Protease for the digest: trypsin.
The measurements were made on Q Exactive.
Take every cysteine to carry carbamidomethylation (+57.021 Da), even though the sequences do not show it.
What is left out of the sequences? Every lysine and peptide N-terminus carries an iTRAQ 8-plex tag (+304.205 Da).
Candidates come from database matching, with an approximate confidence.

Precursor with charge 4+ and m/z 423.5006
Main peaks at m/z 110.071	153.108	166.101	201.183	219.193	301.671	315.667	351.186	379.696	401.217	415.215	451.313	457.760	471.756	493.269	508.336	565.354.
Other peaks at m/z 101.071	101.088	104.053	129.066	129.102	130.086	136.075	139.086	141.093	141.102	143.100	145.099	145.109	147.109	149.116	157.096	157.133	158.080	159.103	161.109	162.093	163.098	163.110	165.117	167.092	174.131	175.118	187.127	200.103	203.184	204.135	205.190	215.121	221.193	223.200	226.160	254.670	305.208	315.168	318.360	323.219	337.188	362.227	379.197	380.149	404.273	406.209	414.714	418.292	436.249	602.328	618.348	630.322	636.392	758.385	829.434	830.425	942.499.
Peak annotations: 101.071 internal AG-CO; 104.053 imm. M; 110.071 imm. H; 129.066 internal AG; 200.103 internal AGA; 226.160 y1++; 254.670 y2++; 305.208 cleaved tag; 315.667 b3++; 351.186 b4++; 379.696 b5++; 406.209 b6-H2O++; 415.215 b6++; 436.249 b1; 451.313 y1; 471.756 b7++; 493.269 b2; 508.336 y2; 565.354 y3; 602.328 a3; 630.322 b3; 636.392 y4; 758.385 b5; 942.499 b7
Leading candidate: MGHAGAIIAGGK (confidence 99%)
Mods: only the fixed ones
Elemental formula: C60[13C]14H127N21[15N]2O19S
Monoisotopic mass: 1689.9810 Da
Precursor error: -4.5 ppm
Share of listed intensity explained: 61%
Cleavages seen: 11 of 11
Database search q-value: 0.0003
Residues whose order the peaks leave open: none